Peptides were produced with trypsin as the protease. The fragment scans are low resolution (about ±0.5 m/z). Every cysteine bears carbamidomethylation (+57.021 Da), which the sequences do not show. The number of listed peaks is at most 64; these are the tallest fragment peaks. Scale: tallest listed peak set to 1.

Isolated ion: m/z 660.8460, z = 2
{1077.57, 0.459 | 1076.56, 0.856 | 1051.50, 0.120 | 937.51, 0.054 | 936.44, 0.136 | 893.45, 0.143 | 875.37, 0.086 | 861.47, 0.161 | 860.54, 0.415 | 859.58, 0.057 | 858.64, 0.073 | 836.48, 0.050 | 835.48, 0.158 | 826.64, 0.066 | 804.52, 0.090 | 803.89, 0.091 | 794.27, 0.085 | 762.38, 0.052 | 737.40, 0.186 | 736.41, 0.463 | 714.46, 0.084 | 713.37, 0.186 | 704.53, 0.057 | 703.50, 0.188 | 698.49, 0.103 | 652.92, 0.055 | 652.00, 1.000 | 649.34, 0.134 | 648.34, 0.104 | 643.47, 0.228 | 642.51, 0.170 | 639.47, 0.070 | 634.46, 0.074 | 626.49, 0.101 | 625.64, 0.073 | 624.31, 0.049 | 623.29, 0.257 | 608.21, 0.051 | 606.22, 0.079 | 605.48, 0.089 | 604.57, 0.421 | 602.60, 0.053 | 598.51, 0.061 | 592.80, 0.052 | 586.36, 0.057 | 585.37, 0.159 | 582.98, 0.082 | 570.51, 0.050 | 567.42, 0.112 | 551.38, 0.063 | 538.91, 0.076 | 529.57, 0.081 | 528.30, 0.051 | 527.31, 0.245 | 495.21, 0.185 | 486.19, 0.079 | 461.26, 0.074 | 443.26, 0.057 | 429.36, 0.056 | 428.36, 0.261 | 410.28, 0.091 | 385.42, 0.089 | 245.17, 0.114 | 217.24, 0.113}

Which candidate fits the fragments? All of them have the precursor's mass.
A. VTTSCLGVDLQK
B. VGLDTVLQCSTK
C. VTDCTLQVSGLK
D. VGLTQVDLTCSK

B.

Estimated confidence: 99%
Fragment ions: 495.21 (y4); 623.29 (y5 +Q); 736.41 (y6 +L); 835.48 (y7 +V); 936.44 (y8 +T); 1051.50 (y9 +D); 582.98 (y10(2+) +L); 486.19 (b5); 585.37 (b6 +V); 698.49 (b7 +L); 606.22 (y5-17); 567.42 (b6-18); 652.00 (precursor-18(2+)); 586.36 (b6 13C); 624.31 (y5 13C); 737.40 (y6 13C); 836.48 (y7 13C); 937.51 (y8 13C)